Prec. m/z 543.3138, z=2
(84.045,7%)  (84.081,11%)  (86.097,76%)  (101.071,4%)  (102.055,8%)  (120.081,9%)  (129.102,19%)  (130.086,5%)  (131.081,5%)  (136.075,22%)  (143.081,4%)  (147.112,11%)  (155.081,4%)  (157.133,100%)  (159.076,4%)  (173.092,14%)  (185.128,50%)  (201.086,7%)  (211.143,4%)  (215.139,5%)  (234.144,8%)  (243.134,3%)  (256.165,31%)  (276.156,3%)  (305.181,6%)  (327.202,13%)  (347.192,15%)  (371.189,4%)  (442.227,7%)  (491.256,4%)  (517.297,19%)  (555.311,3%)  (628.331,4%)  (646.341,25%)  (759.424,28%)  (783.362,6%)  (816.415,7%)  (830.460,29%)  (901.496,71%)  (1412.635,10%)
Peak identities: E-H2O immonium at 84.045; K-NH3 immonium at 84.081; L/I immonium at 86.097; E immonium at 102.055; y1-H2O at 129.102; y1-NH3 at 130.086; int(AA) at 143.081; y1 at 147.112; a2 at 157.133; int(AE-CO) at 173.092; b2 at 185.128; int(AE) at 201.086; int(IE-CO) at 215.139; int(IE) at 243.134; b3 at 256.165; y2 at 276.156; b4 at 327.202; y3 at 347.192; int(AIEG) at 371.189; y5 at 517.297; y6-H2O at 628.331; y6 at 646.341; y7 at 759.424; y8 at 830.460; y9 at 901.496
Possible peptides:
1) AIAAIEGIAEK: 99%
Mods: none
Calculated mass: 1084.6128 Da
Precursor mass error: +0.2 ppm
Explained intensity: 84%
Cleavages seen: 8 of 10
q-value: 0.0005
Protein: Putative auto-transporter adhesin head GIN domain-containing protein (Fjoh_0198, A5FNI5)
Position in protein: 207-217
Taxon: Flavobacterium johnsoniae
Stretches of unproven order: A1-I2, G7-I8

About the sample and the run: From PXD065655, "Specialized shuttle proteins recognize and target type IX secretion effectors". The specimen is from Flavobacterium johnsoniae. Recorded for this sample: strain: CJ1827 (streptomycin-resistant derivative of ATCC 17061); material: cell lysate; medium: Casitone Yeast Extract (CYE); extract: anti-GFP co-immunoprecipitation after DSSO cross-linking. Cleavage enzyme: trypsin. Note that the instrument was Q Exactive Plus. Peaks come from MaxQuant's processed lists, in which most multiply charged fragments are given as 1+.